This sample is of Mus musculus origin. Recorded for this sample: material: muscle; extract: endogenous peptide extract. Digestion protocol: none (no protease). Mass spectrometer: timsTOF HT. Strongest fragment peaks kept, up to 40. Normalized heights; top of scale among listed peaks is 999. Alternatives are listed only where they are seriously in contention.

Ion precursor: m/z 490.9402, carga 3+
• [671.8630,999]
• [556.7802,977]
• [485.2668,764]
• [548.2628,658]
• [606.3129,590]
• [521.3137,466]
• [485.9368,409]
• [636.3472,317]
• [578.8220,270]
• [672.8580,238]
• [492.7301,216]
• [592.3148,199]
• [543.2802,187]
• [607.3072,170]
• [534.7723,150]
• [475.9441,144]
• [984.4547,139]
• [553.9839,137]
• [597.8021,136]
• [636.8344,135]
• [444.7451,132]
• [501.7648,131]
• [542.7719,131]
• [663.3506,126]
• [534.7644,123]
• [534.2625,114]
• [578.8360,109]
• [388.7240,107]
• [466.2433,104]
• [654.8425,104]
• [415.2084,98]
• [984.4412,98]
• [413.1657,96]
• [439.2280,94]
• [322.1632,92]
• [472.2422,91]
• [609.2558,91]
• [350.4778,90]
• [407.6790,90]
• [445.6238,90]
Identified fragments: 322.1632 is b6++, 413.1657 is b4-NH3+, 485.2668 is precursor-NH3+++, 521.3137 is y9++, 548.2628 is b10-NH3++, 556.7802 is b10++, 578.8220 is y10++, 597.8021 is b11-NH3++, 606.3129 is b11++, 636.3472 is y11++, 663.3506 is y12-NH3++, 671.8630 is y12++
Peptide call: KADDGRPFPQVIK (0.99)
Molecular formula: C66H107N19O19 | Error: -0.2 ppm | Intensity explained: 58% | Bond coverage: 7 of 12 | Order taken from the database: G5-R6, P7-Q10, I12-K13